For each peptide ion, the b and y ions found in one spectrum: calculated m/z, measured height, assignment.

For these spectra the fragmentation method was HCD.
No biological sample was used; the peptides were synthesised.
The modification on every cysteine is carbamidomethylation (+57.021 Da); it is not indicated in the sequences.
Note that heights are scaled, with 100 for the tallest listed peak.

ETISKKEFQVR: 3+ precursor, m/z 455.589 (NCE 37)
175.119 34 <y1>,
231.098 4 <b2>,
274.187 21 <y2>,
275.161 1 <y4^2+>,
402.246 32 <y3>,
403.730 22 <y6^2+>,
408.727 1 <b7^2+>,
467.777 23 <y7^2+>,
511.293 54 <y8^2+>,
549.314 75 <y4>,
567.835 11 <y9^2+>,
618.359 5 <y10^2+>,
678.357 100 <y5>,
687.404 1 <b6>,
806.452 99 <y6>,
816.446 2 <b7>,
934.547 7 <y7>,
1021.579 13 <y8>

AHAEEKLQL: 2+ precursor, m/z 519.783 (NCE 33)
132.102 3 <y1>,
209.103 100 <b2>,
260.160 8 <y2>,
280.140 19 <b3>,
373.245 3 <y3>,
390.206 3 <b7^2+>,
409.183 8 <b4>,
454.235 4 <b8^2+>,
484.264 27 <y8^2+>,
501.340 6 <y4>,
538.226 18 <b5>,
630.382 6 <y5>,
666.321 8 <b6>,
759.425 8 <y6>,
779.405 8 <b7>,
830.462 29 <y7>

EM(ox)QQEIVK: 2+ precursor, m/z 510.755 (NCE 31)
147.113 100 <y1>,
246.181 66 <y2>,
277.085 11 <b2>,
359.265 21 <y3>,
446.234 5 <y7^2+>,
488.308 39 <y4>,
533.202 3 <b4>,
616.366 36 <y5>,
744.425 67 <y6>

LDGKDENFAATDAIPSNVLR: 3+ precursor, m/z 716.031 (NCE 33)
175.119 4 <y1>,
229.118 4 <b2>,
286.140 1 <b3>,
288.203 1 <y2>,
343.203 17 <y6^2+>,
386.677 1 <b7^2+>,
387.271 1 <y3>,
399.745 1 <y7^2+>,
414.235 1 <b4>,
460.211 5 <b8^2+>,
495.730 5 <b9^2+>,
501.314 3 <y4>,
529.262 1 <b5>,
531.249 2 <b10^2+>,
581.772 1 <b11^2+>,
588.346 6 <y5>,
639.286 4 <b12^2+>,
658.304 2 <b6>,
674.804 2 <b13^2+>,
685.399 100 <y6>,
772.347 5 <b7>,
798.483 10 <y7>,
869.520 8 <y8>,
919.416 5 <b8>,
959.487 1 <y18^2+>,
984.547 6 <y9>,
990.453 5 <b9>,
1061.490 3 <b10>,
1085.595 4 <y10>,
1156.632 3 <y11>,
1277.564 1 <b12>,
1348.602 3 <b13>,
1461.686 1 <b14>

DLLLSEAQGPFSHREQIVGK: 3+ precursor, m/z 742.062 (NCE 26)
147.113 1 <y1>,
204.134 2 <y2>,
229.118 39 <b2>,
303.203 2 <y3>,
342.202 41 <b3>,
455.286 6 <b4>,
483.778 1 <y8^2+>,
527.294 1 <y9^2+>,
542.318 3 <b5>,
649.354 5 <y11^2+>,
673.388 1 <y6>,
677.865 14 <y12^2+>,
741.894 32 <y13^2+>,
742.398 78 <b7>,
777.413 22 <y14^2+>,
840.921 3 <b15^2+>,
841.934 19 <y15^2+>,
870.457 1 <b8>,
885.450 100 <y16^2+>,
927.478 3 <b9>,
941.992 55 <y17^2+>,
998.534 22 <y18^2+>,
1354.723 1 <y12>

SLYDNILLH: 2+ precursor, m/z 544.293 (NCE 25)
156.077 9 <y1>,
201.123 38 <b2>,
269.161 8 <y2>,
364.187 4 <b3>,
382.245 12 <y3>,
444.235 31 <y7^2+>,
479.214 2 <b4>,
495.329 4 <y4>,
500.777 5 <y8^2+>,
593.257 1 <b5>,
609.372 14 <y5>,
706.341 2 <b6>,
724.399 33 <y6>,
819.425 1 <b7>,
887.462 100 <y7>,
932.509 1 <b8>,
1000.546 1 <y8>

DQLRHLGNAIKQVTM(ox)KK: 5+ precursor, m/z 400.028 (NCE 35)
147.113 100 <y1>,
244.093 21 <b2>,
255.145 2 <b6^3+>,
262.149 4 <y4^2+>,
275.208 26 <y2>,
325.672 13 <b5^2+>,
331.204 3 <y8^3+>,
375.713 3 <y6^2+>,
382.214 14 <b6^2+>,
410.725 19 <b7^2+>,
422.243 21 <y3>,
439.760 20 <y7^2+>,
449.599 4 <y12^3+>,
458.925 11 <b12^3+>,
467.746 85 <b8^2+>,
491.948 4 <b13^3+>,
503.265 70 <b9^2+>,
513.278 14 <b4>,
523.291 24 <y4>,
531.821 3 <y9^2+>,
559.807 10 <b10^2+>,
617.353 10 <y11^2+>,
622.359 15 <y5>,
650.337 21 <b5>,
750.418 8 <y6>

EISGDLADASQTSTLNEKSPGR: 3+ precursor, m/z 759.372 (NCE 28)
175.119 3 <y1>,
243.134 26 <b2>,
329.193 21 <y3>,
330.166 2 <b3>,
416.225 19 <y4>,
501.272 2 <y9^2+>,
502.214 10 <b5>,
544.320 7 <y5>,
544.788 5 <y10^2+>,
595.312 10 <y11^2+>,
615.298 5 <b6>,
659.341 11 <y12^2+>,
673.363 4 <y6>,
686.336 2 <b7>,
702.857 31 <y13^2+>,
738.376 44 <y14^2+>,
787.406 17 <y7>,
795.890 82 <y15^2+>,
831.408 100 <y16^2+>,
887.950 39 <y17^2+>,
900.490 6 <y8>,
945.464 15 <y18^2+>,
973.974 26 <y19^2+>,
974.461 23 <b19^2+>,
1001.537 6 <y9>,
1017.490 97 <y20^2+>,
1088.569 9 <y10>,
1189.617 11 <y11>,
1317.676 2 <y12>,
1404.708 4 <y13>

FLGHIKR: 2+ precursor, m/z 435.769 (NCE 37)
175.119 39 <y1>,
261.160 7 <b2>,
277.182 33 <y4^2+>,
303.214 19 <y2>,
305.693 36 <y5^2+>,
362.235 19 <y6^2+>,
416.298 38 <y3>,
455.240 3 <b4>,
553.357 14 <y4>,
610.378 100 <y5>,
723.462 19 <y6>

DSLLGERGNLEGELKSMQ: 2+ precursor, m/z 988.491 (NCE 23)
147.076 50 <y1>,
316.150 12 <b3>,
365.149 12 <y3>,
429.234 10 <b4>,
493.244 30 <y4>,
606.328 16 <y5>,
685.831 13 <b13^2+>,
792.392 23 <y7>,
806.420 23 <b15^2+>,
849.936 61 <b16^2+>,
915.457 100 <b17^2+>,
921.435 8 <y8>,
930.978 67 <y17^2+>,
942.464 10 <b9>,
1055.548 12 <b10>,
1184.591 25 <b11>,
1370.655 24 <b13>,
1483.739 14 <b14>

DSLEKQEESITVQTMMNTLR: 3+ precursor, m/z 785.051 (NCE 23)
175.119 18 <y1>,
288.203 8 <y2>,
389.251 14 <y3>,
445.193 11 <b4>,
497.744 27 <y8^2+>,
503.294 33 <y4>,
523.735 14 <b9^2+>,
547.278 13 <y9^2+>,
580.278 11 <b10^2+>,
597.802 10 <y10^2+>,
630.801 78 <b11^2+>,
634.334 55 <y5>,
680.336 17 <b12^2+>,
701.346 5 <b6>,
744.365 18 <b13^2+>,
765.375 64 <y6>,
794.889 52 <b14^2+>,
860.409 7 <b15^2+>,
866.422 100 <y7>,
959.432 13 <b8>,
994.481 97 <y8>,
1033.474 7 <b18^2+>,
1046.464 21 <b9>,
1093.549 24 <y9>,
1159.548 19 <b10>,
1194.597 22 <y10>,
1260.595 12 <b11>,
1359.664 10 <b12>

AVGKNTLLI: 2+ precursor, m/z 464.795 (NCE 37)
132.102 100 <y1>,
171.113 53 <b2>,
228.134 3 <b3>,
245.186 57 <y2>,
286.164 5 <b6^2+>,
356.229 12 <b4>,
429.276 3 <y8^2+>,
470.272 24 <b5>,
571.320 83 <b6>,
684.404 45 <b7>,
758.477 8 <y7>,
797.488 4 <b8>

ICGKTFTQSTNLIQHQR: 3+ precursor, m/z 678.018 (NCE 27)
175.119 29 <y1>,
220.622 14 <y3^2+>,
274.122 42 <b2>,
303.178 23 <y2>,
440.236 27 <y3>,
459.238 11 <b4>,
560.286 11 <b5>,
568.295 60 <y4>,
619.795 12 <b11^2+>,
663.350 14 <y11^2+>,
676.337 28 <b12^2+>,
681.379 50 <y5>,
787.408 22 <y13^2+>,
794.463 15 <y6>,
879.966 100 <y15^2+>,
908.506 25 <y7>,
959.981 32 <y16^2+>,
1096.586 14 <y9>